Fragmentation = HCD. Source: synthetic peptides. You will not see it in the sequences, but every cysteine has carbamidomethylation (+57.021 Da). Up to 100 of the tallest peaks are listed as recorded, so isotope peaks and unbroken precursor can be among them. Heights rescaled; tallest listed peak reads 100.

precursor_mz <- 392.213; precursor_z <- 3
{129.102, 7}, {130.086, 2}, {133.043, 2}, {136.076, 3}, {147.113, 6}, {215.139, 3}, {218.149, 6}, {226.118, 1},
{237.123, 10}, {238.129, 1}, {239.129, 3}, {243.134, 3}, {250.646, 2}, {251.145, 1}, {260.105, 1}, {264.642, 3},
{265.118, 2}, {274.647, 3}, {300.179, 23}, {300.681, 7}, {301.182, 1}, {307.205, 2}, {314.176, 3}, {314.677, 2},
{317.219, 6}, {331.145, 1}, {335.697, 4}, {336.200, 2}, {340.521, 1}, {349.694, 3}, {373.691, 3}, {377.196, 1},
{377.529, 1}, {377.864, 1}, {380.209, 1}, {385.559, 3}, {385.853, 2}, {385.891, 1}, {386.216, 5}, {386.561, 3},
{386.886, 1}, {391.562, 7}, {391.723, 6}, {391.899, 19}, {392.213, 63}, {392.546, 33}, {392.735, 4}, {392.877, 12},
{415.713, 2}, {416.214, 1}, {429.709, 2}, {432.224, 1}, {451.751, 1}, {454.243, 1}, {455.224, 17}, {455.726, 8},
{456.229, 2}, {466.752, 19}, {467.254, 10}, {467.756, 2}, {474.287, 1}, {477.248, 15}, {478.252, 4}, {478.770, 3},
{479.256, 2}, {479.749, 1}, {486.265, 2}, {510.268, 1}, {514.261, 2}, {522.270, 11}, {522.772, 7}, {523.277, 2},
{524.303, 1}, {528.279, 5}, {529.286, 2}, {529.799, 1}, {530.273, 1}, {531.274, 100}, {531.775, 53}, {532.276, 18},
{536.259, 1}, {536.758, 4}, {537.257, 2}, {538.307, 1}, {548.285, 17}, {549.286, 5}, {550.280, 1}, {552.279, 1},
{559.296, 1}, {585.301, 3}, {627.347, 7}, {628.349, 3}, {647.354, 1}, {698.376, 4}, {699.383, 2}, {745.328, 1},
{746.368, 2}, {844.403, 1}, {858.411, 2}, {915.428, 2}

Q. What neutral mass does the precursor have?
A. 1173.617 Da, found by subtracting 1.00728 from the m/z and multiplying the difference by 3.

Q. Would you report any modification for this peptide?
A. No, nothing to report.

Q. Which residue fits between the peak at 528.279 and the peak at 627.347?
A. The peaks are 99.068 apart, matching valine (V) with residue mass 99.068.

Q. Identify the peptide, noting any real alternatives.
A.
  IEREVACVAK (0.99)

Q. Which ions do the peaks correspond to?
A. 129.102 y1-H2O, 130.086 y1-NH3, 133.043 immonium C(cam), 147.113 y1, 215.139 a2, 218.149 y2, 239.129 y4 2+, 243.134 b2, 260.105 int(CV), 264.642 b4 2+, 274.647 y5 2+, 314.176 b5 2+, 314.677 b5 2+ iso1, 317.219 y3, 331.145 int(VAC), 349.694 b6 2+, 392.213 precursor 3+, 392.546 precursor 3+ iso1, 392.877 precursor 3+ iso2, 429.709 b7 2+, 466.752 y8 2+, 467.254 y8 2+ iso1, 467.756 y8 2+ iso2, 477.248 y4, 478.252 y4 iso1, 479.256 y4 iso2, 510.268 b4-H2O, 514.261 int(EREV), 522.270 y9-H2O 2+, 522.772 y9-H2O 2+ iso1, 523.277 y9-H2O 2+ iso2, 528.279 b4, 529.286 b4 iso1, 531.274 y9 2+, 531.775 y9 2+ iso1, 532.276 y9 2+ iso2, 548.285 y5, 549.286 y5 iso1, 627.347 b5, 628.349 b5 iso1, 647.354 y6, 698.376 b6, 699.383 b6 iso1, 858.411 b7

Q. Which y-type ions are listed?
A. y1, y2, y3, y4, y5, y6, y8 and y9.

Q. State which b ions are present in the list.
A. b2, b4, b5, b6 and b7.